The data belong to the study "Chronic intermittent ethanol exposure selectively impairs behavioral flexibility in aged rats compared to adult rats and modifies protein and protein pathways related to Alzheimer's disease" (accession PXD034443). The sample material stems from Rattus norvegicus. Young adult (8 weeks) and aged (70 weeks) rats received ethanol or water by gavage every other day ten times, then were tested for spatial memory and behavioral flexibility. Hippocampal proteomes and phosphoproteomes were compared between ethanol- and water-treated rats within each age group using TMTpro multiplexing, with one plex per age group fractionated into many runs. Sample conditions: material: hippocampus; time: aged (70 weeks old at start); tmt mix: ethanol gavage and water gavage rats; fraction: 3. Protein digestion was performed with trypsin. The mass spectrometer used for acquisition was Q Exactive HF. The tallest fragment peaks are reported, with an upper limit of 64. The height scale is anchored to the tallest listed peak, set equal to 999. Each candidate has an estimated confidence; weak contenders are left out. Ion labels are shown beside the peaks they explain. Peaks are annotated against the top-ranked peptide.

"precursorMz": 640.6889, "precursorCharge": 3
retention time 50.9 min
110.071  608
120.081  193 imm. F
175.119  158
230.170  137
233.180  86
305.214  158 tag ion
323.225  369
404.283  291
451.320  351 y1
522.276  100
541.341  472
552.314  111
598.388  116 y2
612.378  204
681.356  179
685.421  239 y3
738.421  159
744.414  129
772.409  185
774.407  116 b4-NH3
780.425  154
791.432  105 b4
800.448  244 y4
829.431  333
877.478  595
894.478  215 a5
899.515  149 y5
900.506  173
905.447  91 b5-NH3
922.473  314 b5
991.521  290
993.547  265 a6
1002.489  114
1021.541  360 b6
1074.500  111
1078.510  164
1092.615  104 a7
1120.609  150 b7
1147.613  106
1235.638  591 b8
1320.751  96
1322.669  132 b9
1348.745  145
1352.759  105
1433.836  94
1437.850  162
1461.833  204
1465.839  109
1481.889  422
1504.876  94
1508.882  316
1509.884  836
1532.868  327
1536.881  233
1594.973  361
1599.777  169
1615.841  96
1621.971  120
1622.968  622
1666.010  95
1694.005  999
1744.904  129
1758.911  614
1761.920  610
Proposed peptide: [+304.2071]-RDSQMVVDSFK[+304.2071] 99%
Elemental formula: C71[13C]14H140N18[15N]4O25S
Calculated mass: 1919.0432 Da
Explained intensity: 24%
Cleavages seen: 7 of 10
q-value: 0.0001
Species: Rattus norvegicus
Precursor neutral mass: 1919.045 Da